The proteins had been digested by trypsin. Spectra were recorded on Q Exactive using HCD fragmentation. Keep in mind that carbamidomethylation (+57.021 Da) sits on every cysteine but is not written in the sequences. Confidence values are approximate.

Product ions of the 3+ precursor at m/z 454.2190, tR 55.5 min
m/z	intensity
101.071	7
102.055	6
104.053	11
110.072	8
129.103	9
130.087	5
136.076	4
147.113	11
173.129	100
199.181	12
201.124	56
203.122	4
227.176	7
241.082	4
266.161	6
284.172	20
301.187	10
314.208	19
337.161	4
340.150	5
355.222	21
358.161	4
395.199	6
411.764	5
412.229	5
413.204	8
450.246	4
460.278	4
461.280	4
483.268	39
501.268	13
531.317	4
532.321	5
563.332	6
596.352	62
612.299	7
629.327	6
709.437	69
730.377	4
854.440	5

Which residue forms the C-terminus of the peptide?
Lysine, symbol K.

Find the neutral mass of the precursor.
1359.635 Da; that is (m/z − 1.00728) times 3.

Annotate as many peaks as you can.
147.113 [y(1)]; 301.187 [y(3)]; 501.268 [y(5)]; 629.327 [y(6)]; 730.377 [y(7)]; 358.161 [b(3)]; 129.103 [y(1)-H2O]; 130.087 [y(1)-NH3]; 413.204 [y(4)-NH3]; 612.299 [y(6)-NH3]; 854.440 [y(9)-H2O]; 241.082 [b(2)-H2O]; 340.150 [b(3)-H2O]; 102.055 [a(1)]; 101.071 [imm(Q)]; 104.053 [imm(M)]

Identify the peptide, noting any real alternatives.
EEVMAATQAEGPK
Confidence in the match: high
Not ruled out: none found

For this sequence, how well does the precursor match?
Error in ppm: +0.8 (calculated m/z 454.2186).

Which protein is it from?
Peptidylprolyl isomerase domain and WD repeat-containing protein 1 (PPWD1, Q96BP3, Homo sapiens), residues 476 to 488 (not unique: other genes encoding it, 6).

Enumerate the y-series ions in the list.
y1, y3, y5, y6 and y7.